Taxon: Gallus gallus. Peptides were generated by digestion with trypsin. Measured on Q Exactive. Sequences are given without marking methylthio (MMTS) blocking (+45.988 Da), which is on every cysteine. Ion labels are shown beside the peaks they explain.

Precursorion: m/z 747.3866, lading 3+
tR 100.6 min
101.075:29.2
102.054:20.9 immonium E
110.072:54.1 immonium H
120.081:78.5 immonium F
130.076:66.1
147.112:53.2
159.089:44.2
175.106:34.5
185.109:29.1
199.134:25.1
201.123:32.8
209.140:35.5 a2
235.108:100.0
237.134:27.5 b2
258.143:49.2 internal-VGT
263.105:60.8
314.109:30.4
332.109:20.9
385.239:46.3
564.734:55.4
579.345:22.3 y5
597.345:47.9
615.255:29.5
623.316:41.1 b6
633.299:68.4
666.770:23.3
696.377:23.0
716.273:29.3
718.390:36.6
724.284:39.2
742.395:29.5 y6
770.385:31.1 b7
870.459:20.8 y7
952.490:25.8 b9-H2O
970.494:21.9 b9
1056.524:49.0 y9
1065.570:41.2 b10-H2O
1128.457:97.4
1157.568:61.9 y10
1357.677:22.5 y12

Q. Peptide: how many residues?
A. It contains 20 residues.

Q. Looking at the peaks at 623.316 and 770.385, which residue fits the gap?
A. With a residue mass of 147.068, phenylalanine (F) matches the gap of 147.069.

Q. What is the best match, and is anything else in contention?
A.
1. HVGTEVFLSITGEQYGHPIR, probability 99%

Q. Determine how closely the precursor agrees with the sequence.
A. The error is -0.3 ppm, given a calculated m/z of 747.3868.

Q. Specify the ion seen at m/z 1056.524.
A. Ion: y9. m/z: 1056.524. Corresponds to the last 9 residues (GEQYGHPIR), charge 1+.

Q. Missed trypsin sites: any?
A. The peptide contains none.